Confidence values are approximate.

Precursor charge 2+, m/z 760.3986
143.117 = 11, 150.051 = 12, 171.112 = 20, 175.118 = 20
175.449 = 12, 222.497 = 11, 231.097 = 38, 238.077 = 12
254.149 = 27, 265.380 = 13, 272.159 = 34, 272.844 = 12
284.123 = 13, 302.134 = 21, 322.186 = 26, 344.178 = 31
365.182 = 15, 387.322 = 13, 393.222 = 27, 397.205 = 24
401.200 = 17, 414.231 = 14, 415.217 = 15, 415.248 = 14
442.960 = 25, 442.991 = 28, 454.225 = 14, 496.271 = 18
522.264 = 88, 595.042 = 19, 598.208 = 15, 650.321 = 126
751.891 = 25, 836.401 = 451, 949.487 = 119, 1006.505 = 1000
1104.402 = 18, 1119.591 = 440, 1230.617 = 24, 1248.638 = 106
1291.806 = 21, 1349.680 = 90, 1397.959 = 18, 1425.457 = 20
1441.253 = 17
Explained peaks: y1 +R 175.118, y2 +F 322.186, y3 +A 393.222, y4 +E 522.264, y5 +Q 650.321, y6 +W 836.401, y7 +L 949.487, y8 +G 1006.505, y9 +L 1119.591, y10 +E 1248.638, y11 +T 1349.680, b2 +VA 171.112, b3 +T 272.159, b4 +E 401.200, y10-H2O 1230.617, b3-H2O 254.149, b5-H2O 496.271, a2 143.117, internal-TE 231.097, internal-ATE-H2O 284.123, internal-ATE 302.134, internal-TEL 344.178, internal-ATEL 415.217
Match: VATELGLWQEAFR (0.99)
Formula: C70H106N18O20 | Theoretical neutral mass: 1518.7831 Da | Share of listed intensity explained: 88% | Observed mass: 1518.783 Da | Order not shown by the fragments: V1-A2

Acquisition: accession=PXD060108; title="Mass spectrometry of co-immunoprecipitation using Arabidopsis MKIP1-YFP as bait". The sample was obtained from Arabidopsis thaliana. Experimental condition: strain: Col-0; extract: anti-YFP co-immunoprecipitate. Digestion protease: trypsin. Note that the instrument was Q Exactive. Where isotope peaks gave a fragment's charge, it was converted to its singly charged m/z.